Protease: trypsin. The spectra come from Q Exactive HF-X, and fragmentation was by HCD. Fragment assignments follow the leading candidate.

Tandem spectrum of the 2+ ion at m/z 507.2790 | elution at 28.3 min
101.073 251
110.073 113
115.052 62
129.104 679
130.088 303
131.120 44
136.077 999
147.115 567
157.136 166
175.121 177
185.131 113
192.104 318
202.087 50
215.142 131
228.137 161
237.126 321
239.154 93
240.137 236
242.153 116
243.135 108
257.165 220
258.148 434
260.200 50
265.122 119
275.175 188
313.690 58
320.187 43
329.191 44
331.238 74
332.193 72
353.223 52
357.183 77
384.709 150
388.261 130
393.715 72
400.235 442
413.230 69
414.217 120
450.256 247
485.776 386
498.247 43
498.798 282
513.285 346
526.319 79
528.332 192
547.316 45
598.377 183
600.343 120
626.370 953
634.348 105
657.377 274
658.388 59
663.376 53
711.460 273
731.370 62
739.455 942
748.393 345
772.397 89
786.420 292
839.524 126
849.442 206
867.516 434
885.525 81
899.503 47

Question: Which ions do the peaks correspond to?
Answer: 175.121 (y1), 400.235 (y3), 528.332 (y4), 657.377 (y5), 329.191 (y5++), 786.420 (y6), 393.715 (y6++), 899.503 (y7), 450.256 (y7++), 115.052 (b1), 228.137 (b2), 357.183 (b3), 320.187 (y5-H2O++), 384.709 (y6-H2O++), 101.073 (immonium Q)

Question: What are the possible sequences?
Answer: [+43.0058]-ALEEKPQR
Confidence in the match: 85%
Lower-ranked matches: another sequence or form - 15%

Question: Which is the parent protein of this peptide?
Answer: 30S ribosomal protein S1 (rpsA, A0AB35G0T7, Leuconostoc gelidum), residues 353 to 360.

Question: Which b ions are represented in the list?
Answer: b1, b2 and b3.

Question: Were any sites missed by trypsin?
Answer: Missed sites: 0.

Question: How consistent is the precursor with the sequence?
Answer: Error in ppm: +13.1 (calculated m/z 507.2724).